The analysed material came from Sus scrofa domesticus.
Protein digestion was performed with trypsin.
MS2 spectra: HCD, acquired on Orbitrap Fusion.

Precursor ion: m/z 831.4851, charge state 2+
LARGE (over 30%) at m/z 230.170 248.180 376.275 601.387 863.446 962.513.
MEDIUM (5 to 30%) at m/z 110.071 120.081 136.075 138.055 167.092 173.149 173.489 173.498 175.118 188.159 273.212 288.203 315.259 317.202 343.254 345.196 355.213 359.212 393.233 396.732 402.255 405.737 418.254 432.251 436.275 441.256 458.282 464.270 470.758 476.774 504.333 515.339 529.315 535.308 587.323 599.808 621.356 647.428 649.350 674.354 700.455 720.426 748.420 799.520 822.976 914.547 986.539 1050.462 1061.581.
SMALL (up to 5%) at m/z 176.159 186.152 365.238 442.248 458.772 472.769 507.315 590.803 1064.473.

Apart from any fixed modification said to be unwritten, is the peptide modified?
Yes, the peptide is modified: a TMT 6/10/11-plex tag on the N-terminus and a TMT 6/10/11-plex tag on K11.

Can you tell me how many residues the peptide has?
Number of residues: 11.

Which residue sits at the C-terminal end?
Residue: lysine (K).

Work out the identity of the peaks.
- y1, 376.275
- y2, 504.333
- y3, 601.387
- y4, 700.455
- y5, 799.520
- y6, 914.547
- y7^2, 507.315
- b1, 317.202
- b2, 464.270
- b3, 535.308
- b4, 649.350
- b5, 748.420
- b6, 863.446
- b7, 962.513
- b8, 1061.581
- a2, 436.275
- a4, 621.356
- a5, 720.426
- precursor-NH3^2, 822.976
- immonium F, 120.081
- tag ion, 230.170

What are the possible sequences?
[TMT6plex]-SFANVDVVPQK[TMT6plex], probability 99%

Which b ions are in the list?
b1, b2, b3, b4, b5, b6, b7 and b8.

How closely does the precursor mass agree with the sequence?
Referenced to the computed m/z of 831.4850, the error is +0.1 ppm.

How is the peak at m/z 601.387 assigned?
m/z 601.387 is due to y3, that is, the last 3 residues (PQK), charge 1+.

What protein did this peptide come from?
Ig-like domain-containing protein (A0A8D2BNP2), residues 5255 to 5265; it is shared, with other genes numbering 19.